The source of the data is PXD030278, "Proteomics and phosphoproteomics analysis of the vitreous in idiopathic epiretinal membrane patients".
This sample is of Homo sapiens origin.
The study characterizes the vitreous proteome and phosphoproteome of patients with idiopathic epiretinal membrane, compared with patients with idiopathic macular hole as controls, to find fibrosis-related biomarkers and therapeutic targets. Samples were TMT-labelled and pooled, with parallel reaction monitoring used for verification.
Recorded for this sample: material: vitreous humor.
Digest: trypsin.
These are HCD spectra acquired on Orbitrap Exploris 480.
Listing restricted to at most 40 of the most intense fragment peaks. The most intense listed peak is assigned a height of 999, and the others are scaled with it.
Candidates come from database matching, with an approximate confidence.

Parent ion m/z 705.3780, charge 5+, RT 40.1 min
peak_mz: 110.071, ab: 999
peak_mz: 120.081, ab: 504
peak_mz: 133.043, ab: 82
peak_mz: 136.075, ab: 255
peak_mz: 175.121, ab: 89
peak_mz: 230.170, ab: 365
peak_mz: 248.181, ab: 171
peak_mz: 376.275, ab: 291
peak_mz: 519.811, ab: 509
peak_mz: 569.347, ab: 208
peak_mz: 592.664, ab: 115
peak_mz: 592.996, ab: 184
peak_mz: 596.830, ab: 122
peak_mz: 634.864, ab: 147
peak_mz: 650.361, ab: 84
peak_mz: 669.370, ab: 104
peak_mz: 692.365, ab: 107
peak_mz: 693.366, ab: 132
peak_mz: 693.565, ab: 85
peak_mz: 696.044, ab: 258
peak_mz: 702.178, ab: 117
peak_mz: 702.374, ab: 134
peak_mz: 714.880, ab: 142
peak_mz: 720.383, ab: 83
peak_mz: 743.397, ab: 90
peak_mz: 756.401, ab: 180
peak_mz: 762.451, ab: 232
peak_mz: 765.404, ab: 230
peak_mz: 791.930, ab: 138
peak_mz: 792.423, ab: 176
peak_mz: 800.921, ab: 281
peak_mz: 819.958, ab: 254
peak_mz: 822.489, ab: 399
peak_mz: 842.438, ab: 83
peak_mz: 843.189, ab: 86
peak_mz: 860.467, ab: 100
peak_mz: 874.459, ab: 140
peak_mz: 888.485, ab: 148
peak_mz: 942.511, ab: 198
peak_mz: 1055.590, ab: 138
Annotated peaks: Imm-H 110.071; Imm-F 120.081; Imm-C(cam) 133.043; cleaved tag 230.170; y(1) 376.275; b(7)^2+ 519.811; b(8)^2+ 569.347; y(10)^3+ 592.664; y(10)^3+ M+1 592.996; b(9)^2+ 634.864; b(10)^2+ 714.880; b(11)-H2O^2+ 756.401; y(8)^2+ 762.451; b(11)^2+ 765.404; b(12)^2+ 800.921; y(9)^2+ 819.958; b(13)^2+ 874.459; y(10)^2+ 888.485
Ranked matches:
1. (tmt)-LVRPEVDVMC(cam)TAFHDNE(cam)ETFLK(tmt)K(tmt) [15%]
2. (tmt)-LVRPEVDVMC(cam)TAFHDNEE(cam)TFLK(tmt)K(tmt) [10%]
3. (tmt)-LVRPEVDVMC(cam)TAFH(cam)DNEETFLK(tmt)K(tmt) [5%]